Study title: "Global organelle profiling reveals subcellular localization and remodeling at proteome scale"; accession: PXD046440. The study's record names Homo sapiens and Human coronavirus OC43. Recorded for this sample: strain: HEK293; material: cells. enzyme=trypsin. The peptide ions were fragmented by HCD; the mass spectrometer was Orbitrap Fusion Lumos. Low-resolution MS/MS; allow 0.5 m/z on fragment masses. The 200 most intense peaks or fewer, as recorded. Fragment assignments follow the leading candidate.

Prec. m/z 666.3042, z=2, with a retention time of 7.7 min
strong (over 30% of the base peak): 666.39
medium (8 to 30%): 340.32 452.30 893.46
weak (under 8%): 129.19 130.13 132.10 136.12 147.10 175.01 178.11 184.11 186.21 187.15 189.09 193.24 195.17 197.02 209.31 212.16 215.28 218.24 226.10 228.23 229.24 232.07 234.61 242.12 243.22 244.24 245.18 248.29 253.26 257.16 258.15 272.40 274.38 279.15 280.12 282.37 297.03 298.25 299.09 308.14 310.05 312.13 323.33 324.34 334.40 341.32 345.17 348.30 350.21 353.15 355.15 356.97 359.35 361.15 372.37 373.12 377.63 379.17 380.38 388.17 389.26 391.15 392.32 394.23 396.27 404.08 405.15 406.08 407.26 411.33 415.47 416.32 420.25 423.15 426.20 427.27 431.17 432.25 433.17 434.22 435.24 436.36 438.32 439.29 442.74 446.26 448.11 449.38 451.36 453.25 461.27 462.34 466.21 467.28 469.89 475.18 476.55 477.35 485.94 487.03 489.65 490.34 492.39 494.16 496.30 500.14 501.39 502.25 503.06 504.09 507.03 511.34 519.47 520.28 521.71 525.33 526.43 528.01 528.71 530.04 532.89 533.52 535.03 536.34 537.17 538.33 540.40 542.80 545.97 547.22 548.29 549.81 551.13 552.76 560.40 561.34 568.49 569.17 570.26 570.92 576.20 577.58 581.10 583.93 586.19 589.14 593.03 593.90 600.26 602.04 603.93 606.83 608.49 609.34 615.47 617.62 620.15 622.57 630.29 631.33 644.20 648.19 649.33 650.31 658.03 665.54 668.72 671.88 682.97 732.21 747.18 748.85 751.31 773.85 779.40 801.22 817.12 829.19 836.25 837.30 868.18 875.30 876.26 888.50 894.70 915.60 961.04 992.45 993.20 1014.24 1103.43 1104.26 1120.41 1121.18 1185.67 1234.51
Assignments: y1 = 147.10; y3 = 389.26; y4 = 490.34; y5 = 650.31; y6 = 779.40; y8 = 893.46; y9 = 992.45; y11 = 1234.51; y11^2 = 617.62; b2 = 212.16; b3 = 340.32; b4 = 439.29; b5 = 496.30; y1-H2O = 129.19; y2-NH3 = 258.15; y8-H2O^2 = 438.32; b2-NH3 = 195.17; b3-NH3 = 323.33; b6-NH3 = 536.34; a2 = 184.11; a4 = 411.33
Candidate peptides:
1) PNQVGGEC(+57.02)TNQK, very high, 99%
Mods: carbamidomethylation on C8
Formula: C52H86N18O21S
Precursor mass error: +0.2 ppm
Bonds covered: 10 of 11
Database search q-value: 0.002
Organism: Homo sapiens
Measured neutral mass: 1330.594 Da